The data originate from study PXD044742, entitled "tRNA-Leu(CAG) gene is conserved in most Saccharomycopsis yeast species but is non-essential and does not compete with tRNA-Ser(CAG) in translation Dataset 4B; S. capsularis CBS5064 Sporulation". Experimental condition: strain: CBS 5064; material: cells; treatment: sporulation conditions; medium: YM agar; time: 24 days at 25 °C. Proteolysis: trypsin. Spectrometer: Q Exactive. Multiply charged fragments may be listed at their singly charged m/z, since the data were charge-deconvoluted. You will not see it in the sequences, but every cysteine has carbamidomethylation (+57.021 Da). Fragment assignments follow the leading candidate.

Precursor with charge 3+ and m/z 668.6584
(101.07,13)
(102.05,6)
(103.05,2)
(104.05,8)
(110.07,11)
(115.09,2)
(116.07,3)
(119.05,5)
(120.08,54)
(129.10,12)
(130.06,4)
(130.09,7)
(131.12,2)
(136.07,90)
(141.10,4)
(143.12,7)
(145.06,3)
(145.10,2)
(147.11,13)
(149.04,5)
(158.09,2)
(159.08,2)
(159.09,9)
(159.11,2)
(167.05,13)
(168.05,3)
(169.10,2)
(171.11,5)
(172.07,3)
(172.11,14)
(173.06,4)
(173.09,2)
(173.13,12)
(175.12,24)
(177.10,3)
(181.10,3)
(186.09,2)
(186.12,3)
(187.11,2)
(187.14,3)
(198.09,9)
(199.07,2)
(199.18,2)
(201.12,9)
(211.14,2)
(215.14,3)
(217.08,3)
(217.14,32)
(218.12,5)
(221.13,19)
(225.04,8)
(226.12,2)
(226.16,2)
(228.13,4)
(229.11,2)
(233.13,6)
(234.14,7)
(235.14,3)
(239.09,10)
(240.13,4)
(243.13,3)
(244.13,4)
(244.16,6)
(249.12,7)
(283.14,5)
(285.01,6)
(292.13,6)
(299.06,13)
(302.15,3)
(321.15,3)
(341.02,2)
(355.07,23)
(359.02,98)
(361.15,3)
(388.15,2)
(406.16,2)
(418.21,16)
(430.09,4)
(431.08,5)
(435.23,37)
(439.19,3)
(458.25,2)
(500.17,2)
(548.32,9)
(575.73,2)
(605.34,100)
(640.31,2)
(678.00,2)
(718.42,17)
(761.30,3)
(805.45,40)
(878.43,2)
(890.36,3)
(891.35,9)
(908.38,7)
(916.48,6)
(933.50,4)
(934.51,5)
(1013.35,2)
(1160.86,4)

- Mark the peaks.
  - 175.12: y1
- 435.23: y3
- 218.12: y3^2
- 548.32: y4
- 605.34: y5
- 718.42: y6
- 805.45: y7
- 933.50: y8
- 302.15: b3
- 761.30: b7
- 908.38: b8
- 158.09: y1-NH3
- 321.15: y2-NH3
- 418.21: y3-NH3
- 916.48: y8-NH3
- 458.25: y8-H2O^2
- 890.36: b8-H2O
- 891.35: b8-NH3
- 217.14: a2
- 143.12: internal-IG-CO
- 171.11: internal-IG
- 172.07: internal-GN
- 173.13: internal-SL-CO
- 199.07: internal-SE-H2O
- 201.12: internal-SL
- 211.14: internal-LP
- 217.08: internal-SE
- 292.13: internal-YQ
- 388.15: internal-GNSE
- 406.16: internal-EEF
- 439.19: internal-FYQ
- 101.07: immonium Q
- 102.05: immonium E
- 104.05: immonium M
- 120.08: immonium F
- 136.07: immonium Y

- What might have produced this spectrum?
  MIGNSEEFYQSLGLPYR
ID confidence: very high

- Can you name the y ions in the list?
  y1, y3, y4, y5, y6, y7 and y8.